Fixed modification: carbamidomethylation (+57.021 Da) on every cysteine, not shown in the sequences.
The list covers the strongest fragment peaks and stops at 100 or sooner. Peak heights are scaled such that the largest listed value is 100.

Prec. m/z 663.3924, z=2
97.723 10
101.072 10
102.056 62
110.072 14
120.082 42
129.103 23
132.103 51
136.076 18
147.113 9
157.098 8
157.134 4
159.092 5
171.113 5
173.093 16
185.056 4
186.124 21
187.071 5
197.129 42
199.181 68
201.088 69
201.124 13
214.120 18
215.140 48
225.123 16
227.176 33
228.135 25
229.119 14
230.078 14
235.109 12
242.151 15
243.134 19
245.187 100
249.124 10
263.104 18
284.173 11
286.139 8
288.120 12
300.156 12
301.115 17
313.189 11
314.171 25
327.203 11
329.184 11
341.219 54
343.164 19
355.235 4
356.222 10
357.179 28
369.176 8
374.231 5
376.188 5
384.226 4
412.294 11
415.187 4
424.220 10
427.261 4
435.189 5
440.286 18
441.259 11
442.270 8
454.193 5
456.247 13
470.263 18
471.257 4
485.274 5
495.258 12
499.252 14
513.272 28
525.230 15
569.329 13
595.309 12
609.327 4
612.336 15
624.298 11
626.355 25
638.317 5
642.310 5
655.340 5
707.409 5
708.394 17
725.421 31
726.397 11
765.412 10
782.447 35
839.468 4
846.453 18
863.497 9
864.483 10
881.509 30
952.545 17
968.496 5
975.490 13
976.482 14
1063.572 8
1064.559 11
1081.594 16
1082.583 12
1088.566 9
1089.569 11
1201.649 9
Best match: TLPSGGGVLLGEIL
Posterior probability: 0.95
Theoretical neutral mass: 1324.7602 Da | Precursor mass error: +7.6 ppm | Backbone bonds with an ion: 7 of 13 | Organism: Nematostella vectensis | Observed mass: 1324.770 Da | Cleavage: one end was not made by the enzyme | Stretches of unproven order: T1-L2, P3-G5, G7-L9, L10-G11
Peak labels:
y1+	132.10
y2+	245.19
y3+	374.23
b2+	215.14
b5+	456.25
b6+	513.27
b9+	782.45
b11+	952.55
b12+	1081.59
y2-H2O+	227.18
y3-H2O+	356.22
b2-H2O+	197.13
b6-H2O+	495.26
a6+	485.27
int(GGV)	214.12
int(LGE)	300.16
int(GGVL)	327.20
Imm-E	102.06

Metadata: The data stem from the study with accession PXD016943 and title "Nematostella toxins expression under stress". Biological source: Nematostella vectensis. The study asks how abiotic stress affects venom (toxin) production in the sea anemone Nematostella vectensis from populations along a latitudinal cline. For proteomics, female polyps from a Massachusetts and a North Carolina population were exposed to a combined stress (heat, salinity, UV) or kept at control conditions, and their proteomes were compared by label-free quantification, with control and stress samples run in pairs and technical triplicates. Conditions of this sample: material: whole polyps (3 females pooled); strain: North Carolina population; treatment: control (20 °C, normal conditions). The digesting enzyme was trypsin. Peptides were fragmented with HCD and the spectra were recorded on Q Exactive.